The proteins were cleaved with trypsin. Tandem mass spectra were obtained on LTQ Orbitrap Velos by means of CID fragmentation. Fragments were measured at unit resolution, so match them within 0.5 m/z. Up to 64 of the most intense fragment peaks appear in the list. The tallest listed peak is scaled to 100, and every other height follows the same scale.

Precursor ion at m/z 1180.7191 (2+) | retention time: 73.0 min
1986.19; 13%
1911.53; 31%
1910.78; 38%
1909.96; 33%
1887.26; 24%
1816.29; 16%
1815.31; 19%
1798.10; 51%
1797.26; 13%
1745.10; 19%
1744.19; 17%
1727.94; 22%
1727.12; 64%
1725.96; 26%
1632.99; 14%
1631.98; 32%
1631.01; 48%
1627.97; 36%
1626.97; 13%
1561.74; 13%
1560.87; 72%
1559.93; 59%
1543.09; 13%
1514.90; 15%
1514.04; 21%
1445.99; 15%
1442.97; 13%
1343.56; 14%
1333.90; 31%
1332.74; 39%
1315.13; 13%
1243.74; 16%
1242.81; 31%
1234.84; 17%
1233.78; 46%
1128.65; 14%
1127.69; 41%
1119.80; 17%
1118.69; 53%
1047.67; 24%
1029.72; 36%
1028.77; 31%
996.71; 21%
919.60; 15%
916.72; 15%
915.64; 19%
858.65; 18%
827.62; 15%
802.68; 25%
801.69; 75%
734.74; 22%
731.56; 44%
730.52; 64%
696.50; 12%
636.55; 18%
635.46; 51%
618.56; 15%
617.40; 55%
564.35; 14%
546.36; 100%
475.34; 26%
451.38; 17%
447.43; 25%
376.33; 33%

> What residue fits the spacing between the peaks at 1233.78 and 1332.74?
The gap equals 98.96 and corresponds to valine (V), which has a residue mass of 99.07.

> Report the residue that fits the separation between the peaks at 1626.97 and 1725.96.
gap=98.99; residue=valine (V); residue mass=99.07

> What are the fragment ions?
- 451.38: y(1) +K[+304.2054]
- 564.35: y(2) +L
- 635.46: y(3) +A
- 1047.67: y(7)
- 1118.69: y(8) +A
- 1233.78: y(9) +D
- 1332.74: y(10) +V
- 1445.99: y(11) +L
- 1559.93: y(13) +GG
- 1631.01: y(14) +A
- 1744.19: y(15) +I
- 1815.31: y(16) +A
- 376.33: b(1) +[+304.2054]-A
- 475.34: b(2) +V
- 546.36: b(3) +A
- 730.52: b(5) +AI
- 801.69: b(6) +A
- 858.65: b(7) +G
- 915.64: b(8) +G
- 1028.77: b(9) +L
- 1127.69: b(10) +V
- 1242.81: b(11) +D
- 1442.97: b(13) +AE
- 1626.97: b(15) +AL
- 1725.96: b(16) +V
- 1029.72: y(7)-H2O
- 1798.10: y(16)-NH3
- 447.43: a(2)
- 636.55: y(3)+i
- 802.68: b(6)+i
- 1119.80: y(8)+i
- 1128.65: b(10)+i
- 1234.84: y(9)+i
- 1243.74: b(11)+i
- 1333.90: y(10)+i
- 1631.98: y(14)+i
- 1745.10: y(15)+i
- 1816.29: y(16)+i

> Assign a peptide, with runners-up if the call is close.
[+304.2054]-AVAAIAGGLVDAEALVALK[+304.2054]
Confidence: 99%
Close rivals: nothing close